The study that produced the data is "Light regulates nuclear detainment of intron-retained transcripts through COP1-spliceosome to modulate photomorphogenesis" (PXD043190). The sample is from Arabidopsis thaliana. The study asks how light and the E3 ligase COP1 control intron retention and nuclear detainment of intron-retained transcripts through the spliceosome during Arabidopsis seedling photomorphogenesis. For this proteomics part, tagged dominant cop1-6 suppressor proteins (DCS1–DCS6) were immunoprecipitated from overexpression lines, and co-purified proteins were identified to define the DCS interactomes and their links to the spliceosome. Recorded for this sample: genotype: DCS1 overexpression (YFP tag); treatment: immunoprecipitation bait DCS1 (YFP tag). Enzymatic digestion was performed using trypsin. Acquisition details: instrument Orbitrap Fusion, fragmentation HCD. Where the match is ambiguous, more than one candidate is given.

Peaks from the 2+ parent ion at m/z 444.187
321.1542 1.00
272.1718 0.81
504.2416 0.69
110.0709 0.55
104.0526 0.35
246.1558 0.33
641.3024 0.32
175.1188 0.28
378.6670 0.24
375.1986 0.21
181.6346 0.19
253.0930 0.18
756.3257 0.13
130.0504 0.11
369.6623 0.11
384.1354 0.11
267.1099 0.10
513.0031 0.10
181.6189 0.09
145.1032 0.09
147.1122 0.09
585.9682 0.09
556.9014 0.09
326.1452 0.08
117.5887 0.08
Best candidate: MDHEEAR
Chance of being right: 99%
Chemical formula: C34H54N12O14S | Monoisotopic mass: 886.3603 Da | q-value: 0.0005 | Peptide ends: one end was not made by the enzyme | Order not fixed by the main ion series: none
Explained peaks:
| m/z | ion |
|---|---|
| 175.1188 | y1+ |
| 246.1558 | y2+ |
| 375.1986 | y3+ |
| 504.2416 | y4+ |
| 641.3024 | y5+ |
| 321.1542 | y5++ |
| 756.3257 | y6+ |
| 378.6670 | y6++ |
| 384.1354 | b3+ |
| 369.6623 | y6-H2O++ |
| 253.0930 | internal DH |
| 267.1099 | internal HE |
| 104.0526 | M immonium |
| 110.0709 | H immonium |